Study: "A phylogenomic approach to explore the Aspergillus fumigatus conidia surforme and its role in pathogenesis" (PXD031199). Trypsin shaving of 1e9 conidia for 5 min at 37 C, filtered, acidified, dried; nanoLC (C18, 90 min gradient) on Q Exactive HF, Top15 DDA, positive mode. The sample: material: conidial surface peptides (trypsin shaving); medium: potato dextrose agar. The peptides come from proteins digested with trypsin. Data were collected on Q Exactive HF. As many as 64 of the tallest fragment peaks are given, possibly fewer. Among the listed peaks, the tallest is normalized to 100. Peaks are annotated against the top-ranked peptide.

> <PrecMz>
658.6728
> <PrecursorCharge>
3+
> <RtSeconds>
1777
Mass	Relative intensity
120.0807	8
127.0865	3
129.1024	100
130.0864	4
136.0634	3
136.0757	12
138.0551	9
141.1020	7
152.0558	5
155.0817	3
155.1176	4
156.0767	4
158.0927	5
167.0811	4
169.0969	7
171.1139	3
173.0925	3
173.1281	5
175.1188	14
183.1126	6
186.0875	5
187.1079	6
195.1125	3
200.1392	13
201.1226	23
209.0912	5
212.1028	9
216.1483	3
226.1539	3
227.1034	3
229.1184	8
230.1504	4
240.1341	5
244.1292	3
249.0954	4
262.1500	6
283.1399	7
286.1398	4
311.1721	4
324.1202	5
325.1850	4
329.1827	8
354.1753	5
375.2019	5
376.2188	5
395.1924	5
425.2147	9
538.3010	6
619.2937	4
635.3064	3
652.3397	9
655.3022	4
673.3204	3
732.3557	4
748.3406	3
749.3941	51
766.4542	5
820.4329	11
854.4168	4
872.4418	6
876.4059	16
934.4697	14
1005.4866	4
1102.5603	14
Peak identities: 136.0757 is imm Y | 158.0927 is y1-17 | 175.1188 is y1 | 183.1126 is b2-17 | 200.1392 is b2 | 262.1500 is y2 | 283.1399 is int PAN | 311.1721 is b3-18 | 325.1850 is int PNI | 329.1827 is b3 | 354.1753 is int PANA | 375.2019 is y6^2 | 425.2147 is y3 | 538.3010 is y4 | 635.3064 is y5-17 | 652.3397 is y5 | 673.3204 is y12^2 | 732.3557 is y6-17 | 749.3941 is y6 | 820.4329 is y7 | 872.4418 is b8 | 934.4697 is y8 | 1102.5603 is y10
Candidate peptides:
* AKEATKQDPANAPNIYSR (confident, 99%)
Modifications: none; Molecular formula: C84H136N26O29; Calculated mass: 1972.9967 Da; Bond coverage: 12 of 17; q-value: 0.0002; Neutral mass: 1972.997 Da